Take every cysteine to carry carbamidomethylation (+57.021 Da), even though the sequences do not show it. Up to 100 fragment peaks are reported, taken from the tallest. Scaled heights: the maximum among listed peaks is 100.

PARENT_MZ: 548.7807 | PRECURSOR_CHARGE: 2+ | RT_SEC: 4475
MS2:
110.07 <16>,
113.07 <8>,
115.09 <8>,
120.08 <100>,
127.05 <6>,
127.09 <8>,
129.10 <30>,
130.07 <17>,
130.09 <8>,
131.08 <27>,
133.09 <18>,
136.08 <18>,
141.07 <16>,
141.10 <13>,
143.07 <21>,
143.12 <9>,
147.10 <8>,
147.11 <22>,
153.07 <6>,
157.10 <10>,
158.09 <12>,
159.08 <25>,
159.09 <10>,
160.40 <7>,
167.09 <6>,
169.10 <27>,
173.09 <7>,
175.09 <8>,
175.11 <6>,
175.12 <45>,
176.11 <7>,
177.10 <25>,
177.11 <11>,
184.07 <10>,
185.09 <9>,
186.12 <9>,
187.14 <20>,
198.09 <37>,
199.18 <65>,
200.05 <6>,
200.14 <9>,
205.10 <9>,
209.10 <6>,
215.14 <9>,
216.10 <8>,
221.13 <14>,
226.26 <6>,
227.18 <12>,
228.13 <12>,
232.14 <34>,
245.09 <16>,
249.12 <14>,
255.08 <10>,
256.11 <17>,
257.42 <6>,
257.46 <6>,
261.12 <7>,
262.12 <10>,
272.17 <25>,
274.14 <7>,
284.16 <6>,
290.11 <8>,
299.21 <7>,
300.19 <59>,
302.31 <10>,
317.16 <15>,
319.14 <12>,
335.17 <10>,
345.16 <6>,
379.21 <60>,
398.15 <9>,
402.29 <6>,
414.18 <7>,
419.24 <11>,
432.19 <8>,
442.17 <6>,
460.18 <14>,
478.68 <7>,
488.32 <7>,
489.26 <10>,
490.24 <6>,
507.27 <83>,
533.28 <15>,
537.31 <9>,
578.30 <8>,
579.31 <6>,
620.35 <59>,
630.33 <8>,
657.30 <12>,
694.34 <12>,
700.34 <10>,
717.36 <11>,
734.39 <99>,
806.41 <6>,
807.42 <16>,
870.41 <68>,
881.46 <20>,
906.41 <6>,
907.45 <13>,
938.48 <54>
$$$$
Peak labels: y1 +R at 175.12, y2 +G at 232.14, y3 +F at 379.21, y4 +Q at 507.27, y5 +L at 620.35, y6 +N at 734.39, y7 +F at 881.46, y8 +G at 938.48, b2 +GT at 159.08, b3 +G at 216.10, y1-NH3 at 158.09, y4-H2O at 489.26, y4-NH3 at 490.24, y6-NH3 at 717.36, b2-H2O at 141.07, b3-H2O at 198.09, b4-H2O at 345.16, b5-NH3 at 460.18, b7-H2O at 700.34, a2 at 131.08, internal GF-CO at 177.10, internal NL-CO at 200.14, internal GF at 205.10, internal NL at 228.13, internal FN at 262.12, internal GFN at 319.14, immonium F at 120.08
Candidate: GTGFNLQFGR
Certainty: very strong
Modifications: none | Formula: C49H73N15O14 | Protein's organism: Phaffia rhodozyma | Measured neutral mass: 1095.547 Da

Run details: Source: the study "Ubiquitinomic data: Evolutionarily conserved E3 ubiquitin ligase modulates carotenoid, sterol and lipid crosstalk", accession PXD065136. The sample was obtained from Phaffia rhodozyma. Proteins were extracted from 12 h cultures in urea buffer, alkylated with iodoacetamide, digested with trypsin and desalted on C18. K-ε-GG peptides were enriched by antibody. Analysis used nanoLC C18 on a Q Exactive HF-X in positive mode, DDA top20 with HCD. Conditions of this sample: strain: CBS 6938; genotype: wild type; material: cells; time: 12 h culture; extract: K-ε-GG ubiquitin remnant peptide enrichment. Protease: trypsin. Fragment spectra were generated by HCD and measured on Q Exactive HF-X.